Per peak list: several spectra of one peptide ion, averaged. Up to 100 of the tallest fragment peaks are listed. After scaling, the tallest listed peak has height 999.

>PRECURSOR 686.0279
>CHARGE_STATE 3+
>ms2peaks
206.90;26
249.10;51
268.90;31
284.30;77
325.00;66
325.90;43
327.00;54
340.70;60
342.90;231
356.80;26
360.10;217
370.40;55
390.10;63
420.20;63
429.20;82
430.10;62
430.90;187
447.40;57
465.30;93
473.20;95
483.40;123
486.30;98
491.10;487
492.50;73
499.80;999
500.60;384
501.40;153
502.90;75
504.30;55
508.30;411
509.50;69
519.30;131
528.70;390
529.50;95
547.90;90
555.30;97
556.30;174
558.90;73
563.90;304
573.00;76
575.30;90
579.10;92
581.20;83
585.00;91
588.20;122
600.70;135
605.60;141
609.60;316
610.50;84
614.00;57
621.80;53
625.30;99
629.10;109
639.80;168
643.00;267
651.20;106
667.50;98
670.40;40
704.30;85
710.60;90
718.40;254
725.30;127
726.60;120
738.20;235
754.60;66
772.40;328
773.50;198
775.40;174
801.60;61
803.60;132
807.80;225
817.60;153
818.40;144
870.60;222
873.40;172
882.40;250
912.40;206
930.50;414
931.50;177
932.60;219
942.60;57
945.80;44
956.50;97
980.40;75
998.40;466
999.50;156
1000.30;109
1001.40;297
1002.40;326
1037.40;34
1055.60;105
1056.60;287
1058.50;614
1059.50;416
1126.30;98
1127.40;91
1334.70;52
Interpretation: KLWFELLAGPEYTWFR
Match confidence: 99%
Modified residues: none | Theoretical neutral mass: 2055.0618 Da | Intensity explained: 46% | From protein: Fatty acid synthase subunit beta (fas1, Q9UUG0)
Ions assigned: y_3 at 508.30; y_4 at 609.60; y_5 at 772.40; y_7 at 998.40; y_7 2+ at 499.80; y_8 at 1055.60; y_8 2+ at 528.70; y_9 at 1126.30; y_9 2+ at 563.90; b_4 at 575.30; b_5 at 704.30; b_6 at 817.60; b_7 at 930.50; b_8 at 1001.40; b_9 at 1058.50; b_11 2+ at 643.00; b_13 2+ at 775.40; y_7-H2O at 980.40; y_8-H2O at 1037.40; y_11-H2O at 1334.70; b_7-H2O at 912.40; b_15-H2O 2+ at 932.60; y_4 13C at 610.50; y_5 13C at 773.50; b_7 13C at 931.50; y_7 13C at 999.50; b_9 13C at 1059.50

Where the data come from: The sample was obtained from Schizosaccharomyces pombe. Fragmentation type: CID. Fragments were measured at unit resolution, so match them within 0.5 m/z.